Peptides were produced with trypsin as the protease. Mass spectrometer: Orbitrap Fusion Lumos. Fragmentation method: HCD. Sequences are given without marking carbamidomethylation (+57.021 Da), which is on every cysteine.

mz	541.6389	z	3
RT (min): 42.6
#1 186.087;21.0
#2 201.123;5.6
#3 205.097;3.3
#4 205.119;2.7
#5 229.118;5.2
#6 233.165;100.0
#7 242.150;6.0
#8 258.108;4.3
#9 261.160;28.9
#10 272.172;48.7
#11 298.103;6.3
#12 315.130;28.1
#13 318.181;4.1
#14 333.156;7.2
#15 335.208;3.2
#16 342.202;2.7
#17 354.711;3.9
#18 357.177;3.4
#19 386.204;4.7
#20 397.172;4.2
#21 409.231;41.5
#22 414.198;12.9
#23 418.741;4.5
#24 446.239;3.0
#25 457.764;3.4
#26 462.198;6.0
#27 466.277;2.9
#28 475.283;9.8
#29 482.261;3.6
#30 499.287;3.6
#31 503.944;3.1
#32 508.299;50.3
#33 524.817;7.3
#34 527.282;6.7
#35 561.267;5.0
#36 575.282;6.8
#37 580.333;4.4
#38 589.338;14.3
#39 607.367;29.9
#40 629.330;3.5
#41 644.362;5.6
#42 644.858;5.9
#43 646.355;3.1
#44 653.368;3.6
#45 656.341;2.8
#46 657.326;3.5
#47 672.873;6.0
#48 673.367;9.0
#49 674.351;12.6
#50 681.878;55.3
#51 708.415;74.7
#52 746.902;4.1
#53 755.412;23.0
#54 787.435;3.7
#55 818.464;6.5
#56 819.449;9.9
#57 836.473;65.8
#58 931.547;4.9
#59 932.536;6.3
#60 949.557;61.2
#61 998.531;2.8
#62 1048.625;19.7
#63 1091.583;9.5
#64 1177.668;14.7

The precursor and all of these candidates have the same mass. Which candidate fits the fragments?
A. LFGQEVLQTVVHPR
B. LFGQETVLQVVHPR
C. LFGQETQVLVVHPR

Result: A, LFGQEVLQTVVHPR. Tally of matched b and y ions: 24 for A, 16 for B and 16 for C.

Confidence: high
Peaks accounted for: 233.17 = a2, 708.42 = y6, 836.47 = y7, 949.56 = y8, 681.88 = y12++, 508.30 = y4, 272.17 = y2, 409.23 = y3, 607.37 = y5, 261.16 = b2, 315.13 = int. GQE, 755.41 = y13++, 186.09 = int. GQ, 1048.63 = y9, 1177.67 = y10, 589.34 = y10++, 414.20 = int. GQEV, 674.35 = b6, 819.45 = y7-NH3, 475.28 = y8++, 673.37 = y12-NH3++, 524.82 = y9++, 333.16 = int. FGQ, 575.28 = b5, 818.46 = y7-H2O, 932.54 = y8-NH3, 462.20 = int. FGQE, 242.15 = int. LQ, 672.87 = y12-H2O++, 644.86 = y11-NH3++, 201.12 = int. TV, 644.36 = y11-H2O++, 229.12 = int. EV, 931.55 = y8-H2O, 418.74 = y7++, 580.33 = y10-H2O++, 258.11 = int. QE, 318.18 = b3, 746.90 = y13-NH3++, 354.71 = y6++, 787.44 = b7, 653.37 = y11++, 657.33 = b6-NH3, 357.18 = int. QEV, 205.10 = int. FG, 503.94 = y13+++, 646.36 = a6, 446.24 = b4, 466.28 = y8-H2O++, 998.53 = b9-H2O, 656.34 = b6-H2O, 342.20 = int. EVL, 205.12 = y3++